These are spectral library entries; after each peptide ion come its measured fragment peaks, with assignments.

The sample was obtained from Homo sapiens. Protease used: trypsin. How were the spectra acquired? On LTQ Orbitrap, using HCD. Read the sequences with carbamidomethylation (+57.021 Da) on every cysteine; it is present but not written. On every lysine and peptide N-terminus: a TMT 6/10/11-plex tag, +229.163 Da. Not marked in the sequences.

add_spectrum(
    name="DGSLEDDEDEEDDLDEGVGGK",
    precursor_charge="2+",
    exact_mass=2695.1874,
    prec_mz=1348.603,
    Mz=[101.102,103.119,103.196,103.208,105.002,110.205,114.362,120.396,120.627,134.787,138.054,142.599,142.877,144.065,149.899,154.054,159.353,168.065,171.494,172.633,173.508,184.376,186.075,204.086,207.120,207.752,221.498,230.170,231.905,240.941,248.180,250.765,273.213,280.147,286.641,345.197,357.583,376.275,402.218,427.507,427.543,433.296,485.390,489.249,490.317,574.339,589.386,602.334,646.406,666.829,731.376,757.436,775.450,779.064,779.140,846.404,890.480,961.431,1003.562,1020.774,1118.588,1205.499,1339.586,1383.762],
    rel_int=[4,6,5,6,4,5,5,5,6,5,31,6,6,8,7,6,6,13,7,6,70,7,24,37,6,7,6,65,6,7,7,7,10,6,7,72,7,14,13,7,12,12,8,34,100,9,11,13,72,7,33,13,65,8,10,72,26,64,48,8,30,36,25,9],
    ion=["","","","","","","","","","","","","","","","","","","","","","","","","","","","cleaved tag","","","","","","","","b1","","y1","b2","","","y2","","b3","y3","a4","y4","b4","y5","","b5","y6-H2O","y6","","","b6","y7","b7","y8","","y9","b9","p-H2O++",""]
)
Certainty: 99%

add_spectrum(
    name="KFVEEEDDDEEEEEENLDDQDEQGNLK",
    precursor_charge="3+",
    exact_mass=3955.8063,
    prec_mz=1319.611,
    Mz=[102.054,138.054,152.605,168.065,168.078,173.509,186.076,197.929,204.087,230.170,241.082,259.092,274.092,352.118,366.139,376.276,418.133,426.324,426.370,426.409,426.444,481.808,489.359,546.325,587.429,603.403,660.423,668.360,670.408,725.874,734.496,762.409,771.457,774.879,782.893,783.388,788.481,833.913,847.912,898.434,899.511,903.924,909.822,912.430,917.522,962.610,976.952,1032.553,1032.972,1041.474,1063.250,1091.648,1096.990,1105.990,1143.581,1160.608,1161.515,1170.524,1171.019,1227.536,1228.038,1284.580,1335.722,1390.649],
    rel_int=[6,9,6,6,5,66,11,6,40,39,18,17,19,6,6,100,7,6,6,6,7,10,27,7,27,8,91,53,6,44,9,6,11,7,8,77,24,7,55,7,10,7,7,46,41,18,56,41,7,64,6,7,18,47,8,22,7,7,27,11,24,8,7,31],
    ion=["E immonium","","","","","","","","","cleaved tag","EE-H2O internal","EE internal","","","","y1","","","","","","b4++","y2","b5++","b1","y3","y4","b7++","","b8++","b2","","y5-NH3","b9-NH3++","","b9++","y5","","b10++","","y6-H2O","b11-NH3++","","b11++","y6","b4","b12++","y7","b13-NH3++","b13++","","b5","b14-H2O++","b14++","y8-NH3","y8","b15-H2O++","b15++","","b16++","b16++ M+1","","b7","y10"]
)
Certainty: 99%

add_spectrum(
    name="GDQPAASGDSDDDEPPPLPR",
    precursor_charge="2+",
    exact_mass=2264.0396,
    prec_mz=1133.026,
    Mz=[110.071,121.028,125.947,138.055,144.065,167.033,168.065,173.505,175.118,186.076,197.044,204.086,230.170,241.081,244.129,255.145,272.172,274.092,287.191,292.103,330.232,376.275,401.211,402.218,405.247,418.135,419.244,426.895,426.924,482.307,502.282,519.328,530.277,562.332,577.341,579.362,616.379,627.328,659.387,670.373,676.412,688.416,698.365,741.407,769.401,787.442,805.378,805.455,856.432,920.483,1028.481,1035.507,1115.502,1124.015,1124.521,1153.679,1230.545,1237.567,1345.560,1409.616,1460.596,1496.647,1589.633,1735.772],
    rel_int=[1,4,2,10,2,2,5,9,4,6,1,10,11,1,2,6,7,14,4,3,3,2,1,56,6,2,4,2,1,3,11,2,31,5,3,7,2,4,6,7,100,10,12,6,11,4,2,28,5,14,13,10,2,4,6,6,7,12,4,2,9,4,8,5],
    ion=["","","","","","","","","y1","","","","cleaved tag","","","y2-NH3","y2","","b1","","","","","b2","PPPL internal","","","","","y4","a3","","b3","y5-NH3","","y5","","b4","y6-NH3","a5","y6","","b5","a6","b6","y7-H2O","","y7","b7","y8","b9","y9","","p-H2O++","p-NH3++","","b11","y11","b12","y13","b13","y14","b14","y17"]
)
Certainty: 99%